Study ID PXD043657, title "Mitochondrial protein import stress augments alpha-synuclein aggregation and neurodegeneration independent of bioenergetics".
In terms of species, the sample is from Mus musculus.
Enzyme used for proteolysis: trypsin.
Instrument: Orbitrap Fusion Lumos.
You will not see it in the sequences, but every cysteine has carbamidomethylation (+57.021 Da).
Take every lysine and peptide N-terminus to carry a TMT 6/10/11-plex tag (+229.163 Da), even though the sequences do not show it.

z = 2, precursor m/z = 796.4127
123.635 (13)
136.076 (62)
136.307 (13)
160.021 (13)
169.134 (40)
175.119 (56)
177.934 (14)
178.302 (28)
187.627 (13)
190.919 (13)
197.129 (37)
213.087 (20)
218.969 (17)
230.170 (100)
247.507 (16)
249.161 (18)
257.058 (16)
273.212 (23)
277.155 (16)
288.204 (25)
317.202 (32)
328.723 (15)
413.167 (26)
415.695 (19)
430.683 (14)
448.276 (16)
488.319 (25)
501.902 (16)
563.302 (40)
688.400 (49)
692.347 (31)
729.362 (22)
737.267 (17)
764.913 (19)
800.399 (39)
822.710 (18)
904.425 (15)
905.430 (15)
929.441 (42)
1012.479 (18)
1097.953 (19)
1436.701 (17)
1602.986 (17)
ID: AFDEPDAELSIR 0.99
Modifications: only the fixed ones
Monoisotopic mass: 1590.8092 Da
Intensity explained: 38%
Bond coverage: 7 of 11
Taxon: Mus musculus
Explained peaks:
175.119 → y1
230.170 → cleaved tag
273.212 → a1
288.204 → y2
413.167 → int EPDA
448.276 → b2
488.319 → y4
563.302 → b3
688.400 → y6
692.347 → b4
904.425 → b6
905.430 → b6 M+1